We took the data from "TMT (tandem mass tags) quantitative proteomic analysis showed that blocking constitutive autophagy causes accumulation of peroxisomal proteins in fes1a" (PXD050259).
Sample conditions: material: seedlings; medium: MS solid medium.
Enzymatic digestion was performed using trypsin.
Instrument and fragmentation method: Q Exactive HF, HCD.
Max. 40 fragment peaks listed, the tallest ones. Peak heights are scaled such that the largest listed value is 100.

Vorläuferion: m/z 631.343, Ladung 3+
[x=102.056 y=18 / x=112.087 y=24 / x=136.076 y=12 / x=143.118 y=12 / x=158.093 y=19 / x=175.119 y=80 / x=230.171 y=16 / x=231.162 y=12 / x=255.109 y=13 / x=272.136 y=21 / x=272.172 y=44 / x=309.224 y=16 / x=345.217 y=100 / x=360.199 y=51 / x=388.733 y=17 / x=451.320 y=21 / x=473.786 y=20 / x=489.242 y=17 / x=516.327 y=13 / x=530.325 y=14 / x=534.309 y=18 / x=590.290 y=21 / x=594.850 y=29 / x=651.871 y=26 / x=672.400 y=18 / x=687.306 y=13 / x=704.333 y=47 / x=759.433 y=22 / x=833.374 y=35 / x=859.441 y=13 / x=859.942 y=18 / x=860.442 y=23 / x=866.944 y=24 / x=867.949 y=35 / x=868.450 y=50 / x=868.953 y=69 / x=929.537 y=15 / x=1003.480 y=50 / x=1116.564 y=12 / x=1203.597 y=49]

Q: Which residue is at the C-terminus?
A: R = arginine.

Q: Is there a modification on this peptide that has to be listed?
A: Reportable modification: yes; a TMTpro tag on the N-terminus.

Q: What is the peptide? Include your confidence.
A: [+304.2071]-RLDSIGLENTEANR
Certainty: near certain

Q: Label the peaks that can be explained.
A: imm(E) at 102.06; imm(R-NH3) at 112.09; y1-NH3 at 158.09; y1 at 175.12; b1++ at 231.16; y2-NH3 at 272.14; b3++ at 345.22; y3 at 360.20; b4++ at 388.73; b6++ at 473.79; y4 at 489.24; b7++ at 530.33; y5 at 590.29; b8++ at 594.85; b9++ at 651.87; b3-NH3 at 672.40; y6-NH3 at 687.31; y6 at 704.33; b4-NH3 at 759.43; y7 at 833.37; b6-NH3 at 929.54; y9 at 1003.48; y10 at 1116.56; y11 at 1203.60

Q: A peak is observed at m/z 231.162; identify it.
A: Assignment for m/z 231.162: b1++, i.e. the first residue (R), charge 2+.

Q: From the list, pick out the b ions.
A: b1, b3, b4, b6, b7, b8 and b9.